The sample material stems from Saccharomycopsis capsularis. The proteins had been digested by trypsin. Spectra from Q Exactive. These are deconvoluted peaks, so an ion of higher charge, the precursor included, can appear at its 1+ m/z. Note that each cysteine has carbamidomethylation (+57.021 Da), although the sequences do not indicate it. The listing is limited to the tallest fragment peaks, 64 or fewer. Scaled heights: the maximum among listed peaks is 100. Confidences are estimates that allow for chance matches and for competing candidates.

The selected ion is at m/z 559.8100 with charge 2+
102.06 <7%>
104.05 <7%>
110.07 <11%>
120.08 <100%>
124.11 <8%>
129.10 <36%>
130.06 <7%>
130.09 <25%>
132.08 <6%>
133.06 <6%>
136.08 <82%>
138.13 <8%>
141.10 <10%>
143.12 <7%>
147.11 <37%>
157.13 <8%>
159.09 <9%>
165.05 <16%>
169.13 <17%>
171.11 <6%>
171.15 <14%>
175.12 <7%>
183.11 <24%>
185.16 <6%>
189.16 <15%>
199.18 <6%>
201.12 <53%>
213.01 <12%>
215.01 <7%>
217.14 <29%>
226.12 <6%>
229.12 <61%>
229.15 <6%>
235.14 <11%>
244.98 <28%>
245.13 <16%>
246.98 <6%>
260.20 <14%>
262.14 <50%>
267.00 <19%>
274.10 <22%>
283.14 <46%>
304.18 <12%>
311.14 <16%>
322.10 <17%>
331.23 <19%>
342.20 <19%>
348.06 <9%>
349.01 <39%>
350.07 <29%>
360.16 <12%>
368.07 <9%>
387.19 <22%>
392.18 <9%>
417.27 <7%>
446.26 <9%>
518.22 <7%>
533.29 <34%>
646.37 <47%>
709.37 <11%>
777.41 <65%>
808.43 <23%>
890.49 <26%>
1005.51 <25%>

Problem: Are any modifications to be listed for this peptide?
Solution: None.

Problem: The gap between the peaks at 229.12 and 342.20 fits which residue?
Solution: The residue mass of leucine or isoleucine (L/I) is 113.08, which matches the gap of 113.08.

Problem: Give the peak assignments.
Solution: 147.11: y1, 260.20: y2, 331.23: y3, 446.26: y4, 533.29: y5, 646.37: y6, 777.41: y7, 890.49: y8, 229.12: b2, 342.20: b3, 129.10: y1-H2O, 130.09: y1-NH3, 201.12: a2, 274.10: int. SDA, 360.16: int. DIM, 387.19: int. ISDA, 104.05: imm. M

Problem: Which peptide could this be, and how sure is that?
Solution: IDIMISDALK [99%]

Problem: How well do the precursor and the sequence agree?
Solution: theoretical_mz=559.8099; error=+0.1 ppm.

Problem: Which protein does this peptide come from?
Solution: Threonine--tRNA ligase, cytoplasmic (DASC09_049320, A0AAV5QSP4, Saccharomycopsis crataegensis), residues 543 to 552.